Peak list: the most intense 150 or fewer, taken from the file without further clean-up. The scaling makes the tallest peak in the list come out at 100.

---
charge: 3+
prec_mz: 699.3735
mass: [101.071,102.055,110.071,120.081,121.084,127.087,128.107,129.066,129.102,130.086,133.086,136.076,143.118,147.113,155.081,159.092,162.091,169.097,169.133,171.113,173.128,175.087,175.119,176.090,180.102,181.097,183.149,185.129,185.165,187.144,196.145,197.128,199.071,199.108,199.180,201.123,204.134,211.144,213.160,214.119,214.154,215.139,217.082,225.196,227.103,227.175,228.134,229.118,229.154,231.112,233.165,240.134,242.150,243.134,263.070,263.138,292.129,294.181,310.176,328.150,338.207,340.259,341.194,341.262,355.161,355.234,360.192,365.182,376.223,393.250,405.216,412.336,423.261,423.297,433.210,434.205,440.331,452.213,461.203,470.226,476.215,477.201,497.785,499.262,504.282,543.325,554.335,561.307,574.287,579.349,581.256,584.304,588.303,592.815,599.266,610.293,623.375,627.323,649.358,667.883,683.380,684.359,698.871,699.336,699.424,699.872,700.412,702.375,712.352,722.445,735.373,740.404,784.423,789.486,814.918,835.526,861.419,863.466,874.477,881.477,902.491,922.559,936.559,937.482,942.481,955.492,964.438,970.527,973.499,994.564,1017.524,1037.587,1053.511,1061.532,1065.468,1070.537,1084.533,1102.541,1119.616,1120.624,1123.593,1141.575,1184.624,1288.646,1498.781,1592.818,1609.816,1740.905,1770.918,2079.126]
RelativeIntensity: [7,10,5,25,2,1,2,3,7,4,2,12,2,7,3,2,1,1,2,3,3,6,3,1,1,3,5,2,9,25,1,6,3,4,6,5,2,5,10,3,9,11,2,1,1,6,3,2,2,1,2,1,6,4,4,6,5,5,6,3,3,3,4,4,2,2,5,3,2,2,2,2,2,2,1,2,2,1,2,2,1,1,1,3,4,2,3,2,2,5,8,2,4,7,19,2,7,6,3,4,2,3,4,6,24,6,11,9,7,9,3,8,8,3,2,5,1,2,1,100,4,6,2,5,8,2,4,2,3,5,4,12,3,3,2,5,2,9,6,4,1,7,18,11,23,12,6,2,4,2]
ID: VLYQPPSTSEIPTEIFFK
Probability correct: 0.90
Chemical formula: C100H150N20O29 | Precursor error: +5.2 ppm | Cleavages seen: 11 of 17 | Observed mass: 2095.099 Da | Residues the ladder does not order: V1-L2, P5-S9, I15-F16
Fragment assignments:
101.071 → imm(Q)
102.055 → imm(E)
120.081 → imm(F)
121.084 → imm(F) M+1
129.102 → y1-18
130.086 → y1-17
136.076 → imm(Y)
147.113 → y1
185.165 → a2
213.160 → b2
294.181 → y2
328.150 → internal PTE
376.223 → b3
405.216 → internal LYQ
470.226 → internal PPSTS
497.785 → y8(2+)
504.282 → b4
554.335 → y4
584.304 → b5-17
588.303 → internal PTEIF
599.266 → internal PPSTSE
683.380 → y5
735.373 → internal PTEIFF
784.423 → y6
863.466 → y7-18
881.477 → y7
942.481 → y16(2+)
955.492 → b9-18
973.499 → b9
994.564 → y8
1084.533 → b10-18
1102.541 → b10
1592.818 → y14

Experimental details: Sample from Nicotiana benthamiana. Recorded for this sample: material: leaf nuclear fractions and isolated Cajal bodies; extract: fluorescence-activated sorted nuclei and particles, crosslink reversed; method: label-free, Orbitrap Exploris 480, top20 HCD; pooled peak list. The digestion used trypsin. Note that fragments of known charge are reported as if singly charged.